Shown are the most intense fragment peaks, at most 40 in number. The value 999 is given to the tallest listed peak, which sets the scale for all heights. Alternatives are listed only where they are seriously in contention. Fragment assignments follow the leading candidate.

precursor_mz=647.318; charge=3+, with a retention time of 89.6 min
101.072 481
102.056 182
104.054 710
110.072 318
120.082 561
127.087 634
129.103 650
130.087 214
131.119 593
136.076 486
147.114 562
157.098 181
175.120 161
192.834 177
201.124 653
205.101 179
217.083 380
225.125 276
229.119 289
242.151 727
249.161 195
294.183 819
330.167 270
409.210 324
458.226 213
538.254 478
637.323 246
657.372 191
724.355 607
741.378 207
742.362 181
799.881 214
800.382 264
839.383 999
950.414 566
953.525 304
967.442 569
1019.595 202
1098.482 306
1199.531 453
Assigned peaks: {"y1 +K": 147.11, "y2 +F": 294.18, "y3 +D": 409.21, "y4 +E": 538.25, "y5 +V": 637.32, "y6 +S": 724.36, "y7 +D": 839.38, "y8 +Q": 967.44, "y9 +M": 1098.48, "y10 +T": 1199.53, "b2 +LQ": 242.15, "b4 +SE": 458.23, "y1-H2O": 129.10, "y1-NH3": 130.09, "y8-NH3": 950.41, "b2-NH3": 225.13, "internal VE-CO": 201.12, "internal SE": 217.08, "internal VE": 229.12, "internal SEL": 330.17, "Q immonium": 101.07, "E immonium": 102.06, "M immonium": 104.05, "F immonium": 120.08}
ID: LQSELK[Acetyl]TMQDSVEDFK [fairly confident, 90%]; [Acetyl]-LQSELKTMQDSVEDFK [doubtful, 5%]
The doubt is over which residue is modified.
Mods: acetylation on K6
Intensity explained: 72%
From protein: Keratin, type II cytoskeletal 4 (KRT4, P19013)
Order not shown by the fragments: L1-Q2, S3-E4, L5-K6

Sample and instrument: The specimen is from Homo sapiens. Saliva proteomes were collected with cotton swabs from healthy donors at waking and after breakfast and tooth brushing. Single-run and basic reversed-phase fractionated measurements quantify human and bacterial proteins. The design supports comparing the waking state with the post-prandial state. Recorded for this sample: material: saliva; clinical group: healthy. The digestion used trypsin. Fragmented by HCD.